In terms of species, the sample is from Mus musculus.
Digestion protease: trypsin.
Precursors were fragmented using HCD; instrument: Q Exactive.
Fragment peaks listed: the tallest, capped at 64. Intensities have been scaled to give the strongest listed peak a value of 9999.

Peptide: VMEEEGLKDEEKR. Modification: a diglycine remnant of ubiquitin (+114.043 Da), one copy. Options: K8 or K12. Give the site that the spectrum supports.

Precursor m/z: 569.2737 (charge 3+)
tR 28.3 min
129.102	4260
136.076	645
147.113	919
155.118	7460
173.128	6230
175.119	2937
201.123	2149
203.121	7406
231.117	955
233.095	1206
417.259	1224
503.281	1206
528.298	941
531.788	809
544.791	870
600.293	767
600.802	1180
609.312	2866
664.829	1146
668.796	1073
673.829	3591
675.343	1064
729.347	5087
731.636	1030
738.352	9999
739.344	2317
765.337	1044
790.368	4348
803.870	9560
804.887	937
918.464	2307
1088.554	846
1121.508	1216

Agreement with y2 at 417.259, y4 at 675.343 and y5 at 790.368 is found for K12 but not for K8. So it is K12: VMEEEGLKDEEK[GG]R.

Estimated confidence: 99%
Peak assignments:
m/z 175.119: y1
m/z 203.121: a2
m/z 231.117: b2
m/z 417.259: y2
m/z 528.298: y3-H2O
m/z 544.791: y8(2+)
m/z 600.802: y9-NH3(2+)
m/z 609.312: y9(2+)
m/z 664.829: y10-H2O(2+)
m/z 673.829: y10(2+)
m/z 675.343: y4
m/z 729.347: y11-H2O(2+)
m/z 738.352: y11(2+)
m/z 790.368: y5
m/z 803.870: y12(2+)
m/z 918.464: y6
m/z 1088.554: y8